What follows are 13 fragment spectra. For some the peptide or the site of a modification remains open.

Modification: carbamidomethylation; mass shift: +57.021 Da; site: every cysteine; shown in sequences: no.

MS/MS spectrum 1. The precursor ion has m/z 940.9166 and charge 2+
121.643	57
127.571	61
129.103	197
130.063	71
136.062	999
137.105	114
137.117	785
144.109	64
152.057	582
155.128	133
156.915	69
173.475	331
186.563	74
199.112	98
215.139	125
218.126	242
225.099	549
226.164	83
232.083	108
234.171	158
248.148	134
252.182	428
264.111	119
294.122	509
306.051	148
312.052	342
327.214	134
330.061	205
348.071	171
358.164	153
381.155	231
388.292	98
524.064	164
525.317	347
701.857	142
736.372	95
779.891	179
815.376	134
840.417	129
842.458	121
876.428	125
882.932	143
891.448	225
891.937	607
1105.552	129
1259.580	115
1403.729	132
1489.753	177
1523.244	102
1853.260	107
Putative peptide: SHSS[+79.9663]PSLHQDEAPTTAK[+8.0142] (weak) or SHS[+79.9663]SPSLHQDEAPTTAK[+8.0142] (very weak)
Localization is not certain.
Ion assignments, taking the likeliest candidate:
121.643	57	?
127.571	61	?
129.103	197	?
130.063	71	?
136.062	999	?
137.105	114	?
137.117	785	y1-H2O
144.109	64	?
152.057	582	?
155.128	133	y1
156.915	69	?
173.475	331	?
186.563	74	?
199.112	98	?
215.139	125	?
218.126	242	?
225.099	549	b2
226.164	83	y2
232.083	108	?
234.171	158	?
248.148	134	?
252.182	428	?
264.111	119	?
294.122	509	b3-H2O
306.051	148	?
312.052	342	?
327.214	134	y3
330.061	205	?
348.071	171	?
358.164	153	?
381.155	231	b4-H3PO4
388.292	98	?
524.064	164	?
525.317	347	y5
701.857	142	y13++
736.372	95	y14-H3PO4++
779.891	179	y15-H3PO4++
815.376	134	b8-H3PO4
840.417	129	y8
842.458	121	?
876.428	125	?
882.932	143	?
891.448	225	?
891.937	607	p-H3PO4++
1105.552	129	y10
1259.580	115	?
1403.729	132	?
1489.753	177	?
1523.244	102	?
1853.260	107	?

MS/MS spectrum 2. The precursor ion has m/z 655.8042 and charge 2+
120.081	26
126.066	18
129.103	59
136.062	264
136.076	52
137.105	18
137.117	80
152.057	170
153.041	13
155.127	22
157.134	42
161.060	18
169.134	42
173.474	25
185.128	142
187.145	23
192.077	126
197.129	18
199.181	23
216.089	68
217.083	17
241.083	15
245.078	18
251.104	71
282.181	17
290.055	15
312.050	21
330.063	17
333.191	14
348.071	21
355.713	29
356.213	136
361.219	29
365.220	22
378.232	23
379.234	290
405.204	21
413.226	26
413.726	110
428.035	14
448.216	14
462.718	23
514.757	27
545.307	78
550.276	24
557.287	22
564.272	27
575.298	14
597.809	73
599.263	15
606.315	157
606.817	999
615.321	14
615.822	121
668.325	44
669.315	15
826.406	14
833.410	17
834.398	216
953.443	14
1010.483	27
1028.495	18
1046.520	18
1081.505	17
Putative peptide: LASDDR[+10.0083]PS[+79.9663]PPR[+10.0083] (very strong)
Ion assignments:
120.081	26	?
126.066	18	?
129.103	59	?
136.062	264	?
136.076	52	?
137.105	18	?
137.117	80	?
152.057	170	?
153.041	13	?
155.127	22	?
157.134	42	a2
161.060	18	?
169.134	42	?
173.474	25	?
185.128	142	b2
187.145	23	?
192.077	126	?
197.129	18	?
199.181	23	?
216.089	68	?
217.083	17	?
241.083	15	?
245.078	18	?
251.104	71	?
282.181	17	y2
290.055	15	?
312.050	21	?
330.063	17	?
333.191	14	?
348.071	21	?
355.713	29	?
356.213	136	y6-H3PO4++
361.219	29	y3-H2O
365.220	22	?
378.232	23	?
379.234	290	y3
405.204	21	y6++
413.226	26	?
413.726	110	y7-H3PO4++
428.035	14	?
448.216	14	?
462.718	23	y7++
514.757	27	b10-H3PO4++
545.307	78	y5-H3PO4
550.276	24	y10-H3PO4++
557.287	22	?
564.272	27	?
575.298	14	?
597.809	73	?
599.263	15	y10++
606.315	157	?
606.817	999	p-H3PO4++
615.321	14	?
615.822	121	?
668.325	44	b6
669.315	15	?
826.406	14	?
833.410	17	?
834.398	216	b8-H3PO4
953.443	14	?
1010.483	27	?
1028.495	18	b10-H3PO4
1046.520	18	?
1081.505	17	?

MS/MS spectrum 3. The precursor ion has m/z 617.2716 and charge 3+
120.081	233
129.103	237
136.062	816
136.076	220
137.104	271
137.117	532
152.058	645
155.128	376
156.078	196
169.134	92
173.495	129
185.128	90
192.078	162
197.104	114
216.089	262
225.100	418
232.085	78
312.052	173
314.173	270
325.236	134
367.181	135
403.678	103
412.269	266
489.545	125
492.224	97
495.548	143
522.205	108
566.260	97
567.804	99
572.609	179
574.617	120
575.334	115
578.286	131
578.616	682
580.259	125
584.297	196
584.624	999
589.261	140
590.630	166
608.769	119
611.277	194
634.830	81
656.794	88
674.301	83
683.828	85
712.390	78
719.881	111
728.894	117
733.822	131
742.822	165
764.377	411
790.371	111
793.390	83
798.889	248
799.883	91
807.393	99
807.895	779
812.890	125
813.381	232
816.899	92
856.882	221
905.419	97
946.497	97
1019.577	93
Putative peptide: HSGSDR[+10.0083]SS[+79.9663]FSHYSGLK[+8.0142] (weak) or HSGSDR[+10.0083]S[+79.9663]SFSHYSGLK[+8.0142] (weak)
Localization is not certain.
Ion assignments, taking the likeliest candidate:
120.081	233	immonium F
129.103	237	?
136.062	816	?
136.076	220	immonium Y
137.104	271	?
137.117	532	y1-H2O
152.058	645	?
155.128	376	y1
156.078	196	?
169.134	92	?
173.495	129	?
185.128	90	?
192.078	162	?
197.104	114	a2
216.089	262	?
225.100	418	b2
232.085	78	?
312.052	173	?
314.173	270	?
325.236	134	y3
367.181	135	?
403.678	103	b8-H3PO4++
412.269	266	y4
489.545	125	?
492.224	97	?
495.548	143	?
522.205	108	?
566.260	97	?
567.804	99	?
572.609	179	?
574.617	120	?
575.334	115	y5
578.286	131	?
578.616	682	?
580.259	125	?
584.297	196	?
584.624	999	p-H3PO4+++
589.261	140	b11-H3PO4++
590.630	166	?
608.769	119	?
611.277	194	p-H2O+++
634.830	81	y11-H3PO4++
656.794	88	?
674.301	83	?
683.828	85	y11++
712.390	78	y6
719.881	111	?
728.894	117	?
733.822	131	?
742.822	165	b14-H3PO4++
764.377	411	y14-H3PO4++
790.371	111	?
793.390	83	?
798.889	248	?
799.883	91	?
807.393	99	?
807.895	779	y15-H3PO4++
812.890	125	?
813.381	232	?
816.899	92	?
856.882	221	y15++
905.419	97	?
946.497	97	y8
1019.577	93	?

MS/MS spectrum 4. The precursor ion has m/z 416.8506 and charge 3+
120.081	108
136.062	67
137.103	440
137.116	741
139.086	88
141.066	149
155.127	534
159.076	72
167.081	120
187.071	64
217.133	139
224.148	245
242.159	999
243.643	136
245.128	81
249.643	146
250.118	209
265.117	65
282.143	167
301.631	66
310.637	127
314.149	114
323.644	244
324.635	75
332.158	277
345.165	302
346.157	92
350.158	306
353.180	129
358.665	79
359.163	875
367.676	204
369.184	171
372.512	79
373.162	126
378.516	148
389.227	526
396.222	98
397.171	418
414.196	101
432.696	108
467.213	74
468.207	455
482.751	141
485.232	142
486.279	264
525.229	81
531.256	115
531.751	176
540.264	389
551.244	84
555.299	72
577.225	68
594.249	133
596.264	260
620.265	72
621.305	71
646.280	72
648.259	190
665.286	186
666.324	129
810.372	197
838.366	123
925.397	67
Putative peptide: ADR[+10.0083]DQS[+79.9663]PFSK[+8.0142] (very strong)
Ion assignments:
120.081	108	immonium F
136.062	67	?
137.103	440	?
137.116	741	y1-H2O
139.086	88	?
141.066	149	?
155.127	534	y1
159.076	72	a2
167.081	120	?
187.071	64	b2
217.133	139	?
224.148	245	y2-H2O
242.159	999	y2
243.643	136	y4++
245.128	81	?
249.643	146	?
250.118	209	?
265.117	65	?
282.143	167	?
301.631	66	?
310.637	127	?
314.149	114	internal-PFS-H2O
323.644	244	?
324.635	75	?
332.158	277	internal-PFS
345.165	302	?
346.157	92	?
350.158	306	?
353.180	129	b3
358.665	79	?
359.163	875	?
367.676	204	?
369.184	171	?
372.512	79	?
373.162	126	?
378.516	148	?
389.227	526	y3
396.222	98	?
397.171	418	internal-DR[+10.0083]D
414.196	101	?
432.696	108	?
467.213	74	?
468.207	455	b4
482.751	141	y8-H3PO4++
485.232	142	?
486.279	264	y4
525.229	81	internal-DR[+10.0083]DQ
531.256	115	?
531.751	176	?
540.264	389	y9-H3PO4++
551.244	84	?
555.299	72	y5-H3PO4
577.225	68	?
594.249	133	?
596.264	260	b5
620.265	72	?
621.305	71	?
646.280	72	?
648.259	190	?
665.286	186	b6-H3PO4
666.324	129	?
810.372	197	?
838.366	123	?
925.397	67	?

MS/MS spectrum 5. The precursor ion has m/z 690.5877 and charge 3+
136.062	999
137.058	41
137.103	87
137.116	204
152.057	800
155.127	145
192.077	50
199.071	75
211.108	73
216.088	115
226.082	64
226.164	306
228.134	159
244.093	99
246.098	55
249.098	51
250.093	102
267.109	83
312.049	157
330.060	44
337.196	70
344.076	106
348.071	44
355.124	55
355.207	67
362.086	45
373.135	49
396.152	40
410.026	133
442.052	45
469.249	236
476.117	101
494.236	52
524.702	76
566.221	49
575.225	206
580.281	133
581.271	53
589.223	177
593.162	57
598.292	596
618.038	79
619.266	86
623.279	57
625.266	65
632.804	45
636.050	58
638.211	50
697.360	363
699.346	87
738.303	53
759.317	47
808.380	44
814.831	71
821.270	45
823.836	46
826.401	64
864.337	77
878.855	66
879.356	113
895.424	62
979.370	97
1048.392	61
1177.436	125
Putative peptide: VQEHEDS[+79.9663]GDS[+79.9663]EVENEAK[+8.0142] (very strong)
Ion assignments:
136.062	999	?
137.058	41	?
137.103	87	?
137.116	204	y1-H2O
152.057	800	?
155.127	145	y1
192.077	50	?
199.071	75	?
211.108	73	b2-NH3
216.088	115	?
226.082	64	?
226.164	306	y2
228.134	159	b2
244.093	99	?
246.098	55	?
249.098	51	?
250.093	102	?
267.109	83	?
312.049	157	?
330.060	44	?
337.196	70	y3-H2O
344.076	106	?
348.071	44	?
355.124	55	internal-ENE-H2O
355.207	67	y3
362.086	45	?
373.135	49	internal-ENE
396.152	40	internal-EHE
410.026	133	?
442.052	45	?
469.249	236	y4
476.117	101	?
494.236	52	b4
524.702	76	?
566.221	49	?
575.225	206	?
580.281	133	y5-H2O
581.271	53	y5-NH3
589.223	177	?
593.162	57	?
598.292	596	y5
618.038	79	?
619.266	86	?
623.279	57	b5
625.266	65	?
632.804	45	?
636.050	58	?
638.211	50	b11-H3PO4++
697.360	363	y6
699.346	87	?
738.303	53	b6
759.317	47	?
808.380	44	?
814.831	71	?
821.270	45	?
823.836	46	?
826.401	64	y7
864.337	77	?
878.855	66	?
879.356	113	?
895.424	62	y8-H3PO4
979.370	97	b9-H3PO4
1048.392	61	?
1177.436	125	?

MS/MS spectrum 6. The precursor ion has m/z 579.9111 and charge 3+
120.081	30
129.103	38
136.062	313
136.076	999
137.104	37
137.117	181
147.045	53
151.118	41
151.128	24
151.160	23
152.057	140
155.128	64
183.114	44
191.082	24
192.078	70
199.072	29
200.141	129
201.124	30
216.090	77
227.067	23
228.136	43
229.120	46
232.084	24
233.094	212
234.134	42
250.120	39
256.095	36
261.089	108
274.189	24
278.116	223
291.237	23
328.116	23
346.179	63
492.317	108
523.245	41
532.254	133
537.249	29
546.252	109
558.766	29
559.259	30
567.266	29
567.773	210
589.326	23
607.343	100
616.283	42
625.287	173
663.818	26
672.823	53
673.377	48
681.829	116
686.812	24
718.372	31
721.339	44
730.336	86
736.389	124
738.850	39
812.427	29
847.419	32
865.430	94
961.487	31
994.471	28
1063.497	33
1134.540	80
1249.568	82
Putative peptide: YNLDAS[+79.9663]EEEDSNK[+8.0142]K[+8.0142] (very strong)
Ion assignments:
120.081	30	?
129.103	38	?
136.062	313	?
136.076	999	immonium Y
137.104	37	?
137.117	181	y1-H2O
147.045	53	?
151.118	41	?
151.128	24	?
151.160	23	?
152.057	140	?
155.128	64	y1
183.114	44	?
191.082	24	?
192.078	70	?
199.072	29	?
200.141	129	internal-NL-CO
201.124	30	internal-LD-CO
216.090	77	?
227.067	23	?
228.136	43	internal-NL
229.120	46	internal-LD
232.084	24	?
233.094	212	?
234.134	42	?
250.120	39	a2
256.095	36	?
261.089	108	b2-NH3
274.189	24	?
278.116	223	b2
291.237	23	y2
328.116	23	?
346.179	63	?
492.317	108	y4
523.245	41	?
532.254	133	y9-H3PO4++
537.249	29	?
546.252	109	?
558.766	29	?
559.259	30	b5-H2O
567.266	29	?
567.773	210	y10-H3PO4++
589.326	23	y5-H2O
607.343	100	y5
616.283	42	?
625.287	173	y11-H3PO4++
663.818	26	?
672.823	53	?
673.377	48	?
681.829	116	y12-H3PO4++
686.812	24	?
718.372	31	y6-H2O
721.339	44	?
730.336	86	?
736.389	124	y6
738.850	39	y13-H3PO4++
812.427	29	?
847.419	32	y7-H2O
865.430	94	y7
961.487	31	?
994.471	28	y8
1063.497	33	y9-H3PO4
1134.540	80	y10-H3PO4
1249.568	82	y11-H3PO4

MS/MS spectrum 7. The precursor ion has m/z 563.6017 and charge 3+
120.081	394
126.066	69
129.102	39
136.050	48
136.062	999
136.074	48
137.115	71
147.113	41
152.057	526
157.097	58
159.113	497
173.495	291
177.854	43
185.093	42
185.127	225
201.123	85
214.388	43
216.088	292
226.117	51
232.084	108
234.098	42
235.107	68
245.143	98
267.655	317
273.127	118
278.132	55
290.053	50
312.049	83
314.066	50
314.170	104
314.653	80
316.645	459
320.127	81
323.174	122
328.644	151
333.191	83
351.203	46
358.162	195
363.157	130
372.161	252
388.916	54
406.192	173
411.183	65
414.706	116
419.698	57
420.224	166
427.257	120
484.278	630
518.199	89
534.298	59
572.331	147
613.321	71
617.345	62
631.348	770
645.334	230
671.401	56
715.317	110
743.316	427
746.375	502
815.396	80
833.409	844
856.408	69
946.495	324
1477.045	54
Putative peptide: SPR[+10.0083]S[+79.9663]PQLSDFGLER[+10.0083] (strong) or S[+79.9663]PR[+10.0083]SPQLSDFGLER[+10.0083] (very weak)
Localization is not certain.
Ion assignments, taking the likeliest candidate:
120.081	394	immonium F
126.066	69	?
129.102	39	?
136.050	48	?
136.062	999	?
136.074	48	?
137.115	71	?
147.113	41	?
152.057	526	?
157.097	58	a2
159.113	497	?
173.495	291	?
177.854	43	?
185.093	42	b2
185.127	225	y1
201.123	85	internal-LS
214.388	43	?
216.088	292	?
226.117	51	internal-PQ
232.084	108	?
234.098	42	?
235.107	68	?
245.143	98	?
267.655	317	?
273.127	118	?
278.132	55	?
290.053	50	?
312.049	83	?
314.066	50	?
314.170	104	y2
314.653	80	?
316.645	459	?
320.127	81	internal-DFG
323.174	122	b6-H3PO4++
328.644	151	?
333.191	83	b3-H2O
351.203	46	b3
358.162	195	?
363.157	130	b6-H2O++
372.161	252	b6++
388.916	54	?
406.192	173	?
411.183	65	?
414.706	116	?
419.698	57	b7-H2O++
420.224	166	b4-H3PO4
427.257	120	y3
484.278	630	y4
518.199	89	b4
534.298	59	?
572.331	147	?
613.321	71	?
617.345	62	?
631.348	770	y5
645.334	230	b6-H3PO4
671.401	56	?
715.317	110	a6
743.316	427	b6
746.375	502	y6
815.396	80	y7-H2O
833.409	844	y7
856.408	69	b7
946.495	324	y8
1477.045	54	?

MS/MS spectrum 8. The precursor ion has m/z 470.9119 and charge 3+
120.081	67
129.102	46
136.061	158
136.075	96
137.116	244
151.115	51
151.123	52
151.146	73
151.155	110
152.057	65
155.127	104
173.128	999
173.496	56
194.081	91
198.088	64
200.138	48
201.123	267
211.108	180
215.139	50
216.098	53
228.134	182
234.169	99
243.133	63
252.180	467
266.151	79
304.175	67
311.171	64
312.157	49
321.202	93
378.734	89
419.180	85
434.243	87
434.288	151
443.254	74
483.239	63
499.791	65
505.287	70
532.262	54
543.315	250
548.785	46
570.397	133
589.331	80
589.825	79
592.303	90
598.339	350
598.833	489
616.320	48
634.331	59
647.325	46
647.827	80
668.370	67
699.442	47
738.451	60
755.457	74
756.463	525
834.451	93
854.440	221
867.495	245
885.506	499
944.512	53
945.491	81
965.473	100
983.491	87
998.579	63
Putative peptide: VQSLEGEK[+8.0142]LS[+79.9663]PK[+8.0142] (very strong)
Ion assignments:
120.081	67	?
129.102	46	?
136.061	158	?
136.075	96	?
137.116	244	y1-H2O
151.115	51	?
151.123	52	?
151.146	73	?
151.155	110	?
152.057	65	?
155.127	104	y1
173.128	999	internal-SL-CO
173.496	56	?
194.081	91	?
198.088	64	internal-QS-H2O
200.138	48	a2
201.123	267	internal-SL
211.108	180	b2-NH3
215.139	50	internal-LE-CO
216.098	53	internal-QS
228.134	182	b2
234.169	99	y2-H2O
243.133	63	internal-LE
252.180	467	y2
266.151	79	?
304.175	67	?
311.171	64	?
312.157	49	?
321.202	93	y3-H3PO4
378.734	89	y7-H3PO4++
419.180	85	y3
434.243	87	?
434.288	151	y4-H3PO4
443.254	74	y8-H3PO4++
483.239	63	y8-H2O++
499.791	65	y9-H3PO4++
505.287	70	?
532.262	54	y4
543.315	250	y10-H3PO4++
548.785	46	y9++
570.397	133	y5-H3PO4
589.331	80	?
589.825	79	?
592.303	90	y10++
598.339	350	?
598.833	489	?
616.320	48	?
634.331	59	?
647.325	46	y11-H2O++
647.827	80	?
668.370	67	y5
699.442	47	y6-H3PO4
738.451	60	?
755.457	74	?
756.463	525	y7-H3PO4
834.451	93	?
854.440	221	y7
867.495	245	?
885.506	499	y8-H3PO4
944.512	53	?
945.491	81	?
965.473	100	y8-H2O
983.491	87	?
998.579	63	y9-H3PO4

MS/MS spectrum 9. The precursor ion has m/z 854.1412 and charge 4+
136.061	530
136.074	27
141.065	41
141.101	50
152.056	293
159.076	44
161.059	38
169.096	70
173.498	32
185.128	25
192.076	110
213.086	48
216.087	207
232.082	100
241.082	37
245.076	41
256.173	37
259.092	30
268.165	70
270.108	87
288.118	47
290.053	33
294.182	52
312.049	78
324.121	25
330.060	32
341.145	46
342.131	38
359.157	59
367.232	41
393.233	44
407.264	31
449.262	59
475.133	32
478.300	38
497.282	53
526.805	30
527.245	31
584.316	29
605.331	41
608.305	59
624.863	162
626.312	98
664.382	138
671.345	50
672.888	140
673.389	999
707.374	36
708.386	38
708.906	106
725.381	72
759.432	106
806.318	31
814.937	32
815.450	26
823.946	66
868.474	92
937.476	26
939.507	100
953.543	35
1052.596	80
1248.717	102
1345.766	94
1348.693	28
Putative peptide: GTEAPAVVT[+79.9663]EEEDDDEETAPPVIAPR[+10.0083]PDHTK[+8.0142] (strong)
Ion assignments:
136.061	530	?
136.074	27	?
141.065	41	b2-H2O
141.101	50	internal-AP-CO
152.056	293	?
159.076	44	b2
161.059	38	?
169.096	70	internal-AP
173.498	32	?
185.128	25	internal-IA
192.076	110	?
213.086	48	internal-PD
216.087	207	?
232.082	100	?
241.082	37	internal-EE-H2O
245.076	41	internal-ED
256.173	37	y2
259.092	30	internal-EE
268.165	70	internal-PAV
270.108	87	b3-H2O
288.118	47	b3
290.053	33	?
294.182	52	internal-PPV
312.049	78	?
324.121	25	?
330.060	32	?
341.145	46	b4-H2O
342.131	38	?
359.157	59	b4
367.232	41	internal-PAVV
393.233	44	y3
407.264	31	internal-PPVI
449.262	59	y12+++
475.133	32	internal-EDDD
478.300	38	internal-PPVIA
497.282	53	?
526.805	30	y9++
527.245	31	b6
584.316	29	?
605.331	41	?
608.305	59	b7-H2O
624.863	162	y11++
626.312	98	b7
664.382	138	y12-H2O++
671.345	50	?
672.888	140	?
673.389	999	y12++
707.374	36	b8-H2O
708.386	38	?
708.906	106	y13++
725.381	72	b8
759.432	106	y14++
806.318	31	?
814.937	32	y15-H2O++
815.450	26	y15-H2O++ iso1
823.946	66	y15++
868.474	92	y7
937.476	26	?
939.507	100	y8
953.543	35	?
1052.596	80	y9
1248.717	102	y11
1345.766	94	y12
1348.693	28	?

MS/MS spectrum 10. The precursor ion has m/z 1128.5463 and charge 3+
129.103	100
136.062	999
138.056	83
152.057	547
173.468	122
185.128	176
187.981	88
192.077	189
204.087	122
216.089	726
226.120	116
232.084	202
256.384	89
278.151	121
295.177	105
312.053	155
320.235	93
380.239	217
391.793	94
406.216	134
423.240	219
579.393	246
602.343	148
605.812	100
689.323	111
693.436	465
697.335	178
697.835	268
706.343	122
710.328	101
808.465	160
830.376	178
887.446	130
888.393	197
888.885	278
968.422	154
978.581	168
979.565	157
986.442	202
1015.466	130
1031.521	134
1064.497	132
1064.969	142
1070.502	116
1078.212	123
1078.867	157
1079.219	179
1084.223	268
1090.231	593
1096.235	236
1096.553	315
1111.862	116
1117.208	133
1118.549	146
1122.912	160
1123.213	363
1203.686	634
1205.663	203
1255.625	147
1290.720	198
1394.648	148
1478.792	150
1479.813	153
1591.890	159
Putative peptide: QR[+10.0083]QPPGTQQSHSS[+79.9663]PGEITSSPQGLDNPALLR[+10.0083] (moderate) or QR[+10.0083]QPPGTQQSHS[+79.9663]SPGEITSSPQGLDNPALLR[+10.0083] (very weak)
Localization is not certain.
Ion assignments, taking the likeliest candidate:
129.103	100	?
136.062	999	?
138.056	83	?
152.057	547	?
173.468	122	?
185.128	176	y1
187.981	88	?
192.077	189	?
204.087	122	?
216.089	726	?
226.120	116	?
232.084	202	?
256.384	89	?
278.151	121	b2-NH3
295.177	105	b2
312.053	155	?
320.235	93	?
380.239	217	?
391.793	94	?
406.216	134	b3-NH3
423.240	219	b3
579.393	246	y5
602.343	148	y11++
605.812	100	?
689.323	111	?
693.436	465	y6
697.335	178	?
697.835	268	?
706.343	122	b13-H3PO4++
710.328	101	?
808.465	160	y7
830.376	178	?
887.446	130	?
888.393	197	b16-NH3++
888.885	278	b16-NH3++ iso1
968.422	154	?
978.581	168	y9
979.565	157	?
986.442	202	?
1015.466	130	?
1031.521	134	b9
1064.497	132	?
1064.969	142	?
1070.502	116	?
1078.212	123	?
1078.867	157	?
1079.219	179	?
1084.223	268	?
1090.231	593	?
1096.235	236	?
1096.553	315	?
1111.862	116	?
1117.208	133	?
1118.549	146	b10
1122.912	160	?
1123.213	363	?
1203.686	634	y11
1205.663	203	?
1255.625	147	b11
1290.720	198	y12
1394.648	148	b26-NH3++
1478.792	150	y14
1479.813	153	y14 iso1
1591.890	159	y15

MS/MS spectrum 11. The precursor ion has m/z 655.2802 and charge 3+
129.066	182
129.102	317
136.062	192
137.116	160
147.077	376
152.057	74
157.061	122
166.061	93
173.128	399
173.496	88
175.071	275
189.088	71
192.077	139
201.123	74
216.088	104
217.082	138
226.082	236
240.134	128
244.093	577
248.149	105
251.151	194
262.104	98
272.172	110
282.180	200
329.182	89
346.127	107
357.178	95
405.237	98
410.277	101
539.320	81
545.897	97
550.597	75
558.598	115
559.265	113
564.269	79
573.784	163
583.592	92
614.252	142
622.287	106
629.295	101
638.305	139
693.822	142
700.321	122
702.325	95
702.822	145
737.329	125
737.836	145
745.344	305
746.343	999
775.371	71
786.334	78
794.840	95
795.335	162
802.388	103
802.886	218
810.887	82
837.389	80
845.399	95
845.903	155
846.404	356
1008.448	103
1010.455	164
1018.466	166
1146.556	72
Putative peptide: SSSISEEK[+8.0142]GDS[+79.9663]DDEKPR[+10.0083] (very strong)
Ion assignments:
129.066	182	?
129.102	317	?
136.062	192	?
137.116	160	?
147.077	376	a2
152.057	74	?
157.061	122	b2-H2O
166.061	93	?
173.128	399	internal-SI-CO
173.496	88	?
175.071	275	b2
189.088	71	internal-SE-CO
192.077	139	?
201.123	74	internal-SI
216.088	104	?
217.082	138	internal-SE
226.082	236	?
240.134	128	?
244.093	577	b3-H2O
248.149	105	?
251.151	194	?
262.104	98	b3
272.172	110	?
282.180	200	y2
329.182	89	?
346.127	107	internal-SEE
357.178	95	b4-H2O
405.237	98	?
410.277	101	y3
539.320	81	y4
545.897	97	?
550.597	75	?
558.598	115	?
559.265	113	?
564.269	79	?
573.784	163	y10-H3PO4++
583.592	92	?
614.252	142	y10-NH3++
622.287	106	?
629.295	101	?
638.305	139	y11-H3PO4++
693.822	142	?
700.321	122	?
702.325	95	?
702.822	145	y12-H3PO4++
737.329	125	?
737.836	145	?
745.344	305	?
746.343	999	y13-H3PO4++
775.371	71	?
786.334	78	y13-H2O++
794.840	95	?
795.335	162	y13++
802.388	103	?
802.886	218	y14-H3PO4++
810.887	82	?
837.389	80	?
845.399	95	?
845.903	155	?
846.404	356	y15-H3PO4++
1008.448	103	?
1010.455	164	b10-H2O
1018.466	166	?
1146.556	72	y10-H3PO4

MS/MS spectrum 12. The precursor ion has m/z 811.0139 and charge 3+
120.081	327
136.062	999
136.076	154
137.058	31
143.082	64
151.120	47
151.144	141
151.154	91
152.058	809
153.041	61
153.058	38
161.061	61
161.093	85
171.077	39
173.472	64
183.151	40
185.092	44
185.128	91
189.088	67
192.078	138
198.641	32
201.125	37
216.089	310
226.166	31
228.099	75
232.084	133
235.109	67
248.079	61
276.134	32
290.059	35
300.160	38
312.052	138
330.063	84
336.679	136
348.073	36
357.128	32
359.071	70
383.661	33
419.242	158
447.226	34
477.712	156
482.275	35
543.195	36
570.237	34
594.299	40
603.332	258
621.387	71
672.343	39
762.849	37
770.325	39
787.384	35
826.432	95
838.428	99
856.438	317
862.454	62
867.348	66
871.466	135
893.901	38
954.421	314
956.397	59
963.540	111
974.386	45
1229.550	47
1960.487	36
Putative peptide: unknown

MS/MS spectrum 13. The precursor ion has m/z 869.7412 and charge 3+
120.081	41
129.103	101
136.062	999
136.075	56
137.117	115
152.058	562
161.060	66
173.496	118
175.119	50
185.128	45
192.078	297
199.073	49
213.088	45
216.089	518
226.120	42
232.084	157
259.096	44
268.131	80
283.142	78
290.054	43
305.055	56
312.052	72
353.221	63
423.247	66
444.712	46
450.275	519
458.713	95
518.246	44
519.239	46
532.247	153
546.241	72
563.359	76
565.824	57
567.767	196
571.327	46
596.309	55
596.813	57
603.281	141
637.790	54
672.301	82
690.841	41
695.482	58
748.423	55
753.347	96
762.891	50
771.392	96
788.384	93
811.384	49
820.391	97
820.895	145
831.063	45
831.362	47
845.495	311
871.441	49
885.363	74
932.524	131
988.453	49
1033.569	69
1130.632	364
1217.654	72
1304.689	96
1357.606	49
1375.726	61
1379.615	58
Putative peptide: ASPGHS[+79.9663]PHYFAASSPTSPNALPPAR[+10.0083] (weak) or AS[+79.9663]PGHSPHYFAASSPTSPNALPPAR[+10.0083] (very weak)
Localization is not certain.
Ion assignments, taking the likeliest candidate:
120.081	41	immonium F
129.103	101	?
136.062	999	?
136.075	56	immonium Y
137.117	115	?
152.058	562	?
161.060	66	?
173.496	118	?
175.119	50	?
185.128	45	y1
192.078	297	?
199.073	49	?
213.088	45	?
216.089	518	?
226.120	42	?
232.084	157	?
259.096	44	?
268.131	80	?
283.142	78	internal-PNA
290.054	43	?
305.055	56	?
312.052	72	?
353.221	63	y3
423.247	66	y8++
444.712	46	?
450.275	519	y4
458.713	95	b9-H3PO4++
518.246	44	?
519.239	46	b6-H3PO4
532.247	153	b10-H3PO4++
546.241	72	?
563.359	76	y5
565.824	57	y11++
567.767	196	b11-H3PO4++
571.327	46	?
596.309	55	?
596.813	57	?
603.281	141	b12-H3PO4++
637.790	54	?
672.301	82	?
690.841	41	?
695.482	58	?
748.423	55	y7
753.347	96	b8-H3PO4
762.891	50	?
771.392	96	?
788.384	93	?
811.384	49	?
820.391	97	?
820.895	145	?
831.063	45	?
831.362	47	?
845.495	311	y8
871.441	49	?
885.363	74	?
932.524	131	y9
988.453	49	?
1033.569	69	y10
1130.632	364	y11
1217.654	72	y12
1304.689	96	y13
1357.606	49	?
1375.726	61	y14
1379.615	58	b14-H3PO4

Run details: Sample species: Homo sapiens. The measurements were made on Orbitrap Fusion.